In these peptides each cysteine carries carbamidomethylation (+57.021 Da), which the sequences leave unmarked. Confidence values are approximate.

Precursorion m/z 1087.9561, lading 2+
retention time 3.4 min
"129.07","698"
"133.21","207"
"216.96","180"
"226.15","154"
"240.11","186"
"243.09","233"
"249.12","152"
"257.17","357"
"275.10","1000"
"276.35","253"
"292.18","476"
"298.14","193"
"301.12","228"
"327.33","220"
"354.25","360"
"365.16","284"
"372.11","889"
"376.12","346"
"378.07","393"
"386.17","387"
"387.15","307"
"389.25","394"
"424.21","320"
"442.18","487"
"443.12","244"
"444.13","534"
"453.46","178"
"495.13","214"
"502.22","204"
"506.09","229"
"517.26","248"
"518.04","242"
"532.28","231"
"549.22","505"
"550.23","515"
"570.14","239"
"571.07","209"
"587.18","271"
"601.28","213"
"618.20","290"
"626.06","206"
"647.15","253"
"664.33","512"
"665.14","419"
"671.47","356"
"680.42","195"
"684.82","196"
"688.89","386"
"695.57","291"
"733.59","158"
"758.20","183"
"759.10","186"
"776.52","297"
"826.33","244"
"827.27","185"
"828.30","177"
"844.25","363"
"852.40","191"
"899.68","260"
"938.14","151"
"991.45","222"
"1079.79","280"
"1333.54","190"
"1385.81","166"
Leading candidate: KENCMYQACPTQDCNKK, 0.90
Chemical formula: C86H139N27O31S4; Matched intensity: 29%; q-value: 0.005; Observed mass: 2173.898 Da
Fragment ions:
y1-H2O	129.07
b2-H2O	240.11
y2-H2O	257.17
y2	275.10
b3-H2O	354.25
b3	372.11
y3	389.25
b4 or y4-NH3	532.28
y4	549.22
y5-NH3	647.15
y5	664.33
b6	826.33

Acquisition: The digesting enzyme was trypsin. The mass spectrometer was Orbitrap Fusion Lumos. Expect fragment mass errors of up to 0.5 m/z.